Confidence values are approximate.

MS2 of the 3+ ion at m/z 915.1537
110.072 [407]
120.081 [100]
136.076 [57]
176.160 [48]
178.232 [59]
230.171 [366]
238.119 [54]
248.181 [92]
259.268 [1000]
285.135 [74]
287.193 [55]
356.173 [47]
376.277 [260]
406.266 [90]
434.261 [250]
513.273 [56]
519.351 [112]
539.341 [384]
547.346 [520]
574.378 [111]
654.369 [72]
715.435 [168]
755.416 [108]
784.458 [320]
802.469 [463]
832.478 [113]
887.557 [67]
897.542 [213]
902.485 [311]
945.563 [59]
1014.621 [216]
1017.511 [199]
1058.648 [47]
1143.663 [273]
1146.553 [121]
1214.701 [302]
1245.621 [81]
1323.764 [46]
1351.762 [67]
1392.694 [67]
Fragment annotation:
- 376.277: y1 +K[+229.1629]
- 539.341: y2 +Y
- 654.369: y3 +D
- 755.416: y4 +T
- 902.485: y5 +F
- 1017.511: y6 +D
- 1146.553: y7 +E
- 1245.621: y8 +V
- 1392.694: y9 +F
- 287.193: b1 +[+229.1629]-G
- 434.261: b2 +F
- 547.346: b3 +I
- 715.435: b5 +PA
- 802.469: b6 +S
- 1014.621: b8 +LV
- 1143.663: b9 +E
- 1214.701: b10 +A
- 1351.762: b11 +H
- 784.458: b6-H2O
- 897.542: b7-H2O
- 406.266: a2
- 519.351: a3
- 1323.764: a11
- 285.135: int. HF
- 356.173: int. AHF
- 110.072: H immonium
- 120.081: F immonium
- 136.076: Y immonium
- 230.171: intact tag
Peptide matches:
- [+229.1629]-GFIPASLVEAHFVEDFTDYK[+229.1629] [99%]
Formula: C124[13C]8H193N25[15N]2O36 | Monoisotopic mass: 2742.4311 Da | Precursor mass error: +3.0 ppm | Cleavages seen: 17 of 19 | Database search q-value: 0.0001 | Protein: Small ribosomal subunit protein bS1 homolog (ypfD, P38494) | Protein positions: 125-144 | Species: Bacillus subtilis | Observed mass: 2742.439 Da | Order not fixed by the main ion series: P4-A5, L7-V8

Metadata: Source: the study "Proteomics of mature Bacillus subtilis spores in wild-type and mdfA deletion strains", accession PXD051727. The sample was taken from Bacillus subtilis PY79. Proteins were digested with trypsin. For these measurements the instrument was Orbitrap Fusion.